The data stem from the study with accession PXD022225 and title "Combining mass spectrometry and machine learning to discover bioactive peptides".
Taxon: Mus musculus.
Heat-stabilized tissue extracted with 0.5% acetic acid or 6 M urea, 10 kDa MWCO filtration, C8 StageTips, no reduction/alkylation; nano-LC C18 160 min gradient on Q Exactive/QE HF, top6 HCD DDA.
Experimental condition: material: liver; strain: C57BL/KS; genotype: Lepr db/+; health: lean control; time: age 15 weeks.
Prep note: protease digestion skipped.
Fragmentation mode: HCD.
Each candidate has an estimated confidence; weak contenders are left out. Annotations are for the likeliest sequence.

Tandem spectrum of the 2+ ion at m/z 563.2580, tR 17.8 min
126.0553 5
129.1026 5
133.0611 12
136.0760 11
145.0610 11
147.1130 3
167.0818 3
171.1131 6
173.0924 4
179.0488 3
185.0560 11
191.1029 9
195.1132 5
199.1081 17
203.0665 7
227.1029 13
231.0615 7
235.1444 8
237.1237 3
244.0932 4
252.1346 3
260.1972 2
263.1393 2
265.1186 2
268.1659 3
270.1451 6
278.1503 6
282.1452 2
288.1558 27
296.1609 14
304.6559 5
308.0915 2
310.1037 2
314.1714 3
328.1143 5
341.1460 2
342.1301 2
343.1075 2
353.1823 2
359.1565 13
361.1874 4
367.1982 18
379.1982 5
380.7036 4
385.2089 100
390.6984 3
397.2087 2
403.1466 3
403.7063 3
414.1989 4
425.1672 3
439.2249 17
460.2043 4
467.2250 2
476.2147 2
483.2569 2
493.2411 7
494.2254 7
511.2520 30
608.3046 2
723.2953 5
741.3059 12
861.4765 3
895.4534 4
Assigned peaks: y2 +TA = 191.1029 | y3 +P = 288.1558 | y4 +P = 385.2089 | y9 = 895.4534 | b2 +DD = 231.0615 | b3 +P = 328.1143 | b4 +P = 425.1672 | b7 +TTN = 741.3059 | y2-H2O = 173.0924 | y3-H2O = 270.1451 | y4-H2O = 367.1982 | b3-H2O = 310.1037 | b7-H2O = 723.2953 | a2 = 203.0665 | internal PT-CO = 171.1131 | internal PP = 195.1132 | internal PT = 199.1081 | internal PPT-H2O = 278.1503 | internal PPT = 296.1609 | internal PPTT = 397.2087 | internal PTTN = 414.1989 | internal PPTTN = 511.2520 | internal PPTTNP = 608.3046
Suggested sequence: DDPPTTNPPTA - secure, 99%
Molecular formula: C47H72N12O20; Theoretical neutral mass: 1124.4986 Da; Precursor mass error: +2.5 ppm; Share of listed intensity explained: 59%; Protein: NADH dehydrogenase [ubiquinone] 1 alpha subcomplex subunit 12 (Ndufa12, Q7TMF3); Residues the ladder does not order: T5-N7, T10-A11